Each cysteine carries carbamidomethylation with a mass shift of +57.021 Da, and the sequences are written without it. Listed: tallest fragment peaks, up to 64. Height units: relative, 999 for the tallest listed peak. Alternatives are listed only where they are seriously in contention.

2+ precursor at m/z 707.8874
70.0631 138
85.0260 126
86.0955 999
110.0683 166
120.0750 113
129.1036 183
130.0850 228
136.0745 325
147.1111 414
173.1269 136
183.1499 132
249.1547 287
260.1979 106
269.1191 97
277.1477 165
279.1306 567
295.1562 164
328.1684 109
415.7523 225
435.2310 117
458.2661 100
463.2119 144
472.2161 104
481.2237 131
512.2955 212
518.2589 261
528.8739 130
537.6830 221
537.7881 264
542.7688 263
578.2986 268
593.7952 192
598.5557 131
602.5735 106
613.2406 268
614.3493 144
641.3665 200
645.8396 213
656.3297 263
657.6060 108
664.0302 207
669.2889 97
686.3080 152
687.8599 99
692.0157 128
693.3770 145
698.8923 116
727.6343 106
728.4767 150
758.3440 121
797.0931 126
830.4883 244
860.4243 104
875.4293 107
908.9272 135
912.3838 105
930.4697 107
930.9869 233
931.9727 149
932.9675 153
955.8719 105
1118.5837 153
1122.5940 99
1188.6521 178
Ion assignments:
- 147.11: y1 +K
- 260.20: y2 +L
- 728.48: y7
- 512.30: y10++ +ASH
- 277.15: b2 +IY
- 463.21: b4 +DA
- 758.34: b7 +SHA
- 542.77: b10++ +VLN
- 578.30: b11++ +A
- 130.09: y1-NH3
- 669.29: b6-H2O
- 249.15: a2
- 698.89: precursor-H2O++
- 86.10: immonium L/I
- 110.07: immonium H
- 136.07: immonium Y
Match: IYDASHAVLNALK
Match confidence: confident
Modifications: none | Explained intensity: 34% | Bonds covered: 8 of 12 | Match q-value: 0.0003 | Protein: glucan endo-1,3-beta-D-glucosidase (V5XWU1) | Position in protein: 58-70 | Neutral mass: 1413.760 Da | Order not fixed by the main ion series: I1-Y2, S5-H6, V8-N10

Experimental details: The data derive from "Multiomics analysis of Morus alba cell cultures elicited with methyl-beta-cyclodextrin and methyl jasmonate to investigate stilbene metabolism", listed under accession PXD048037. organism=Morus alba. Experimental condition: material: suspension culture cells; extract: total protein, phenol extraction, tryptic digest. Protein cleavage by trypsin. Spectra from 6550 iFunnel Q-TOF LC/MS, fragmentation method CID.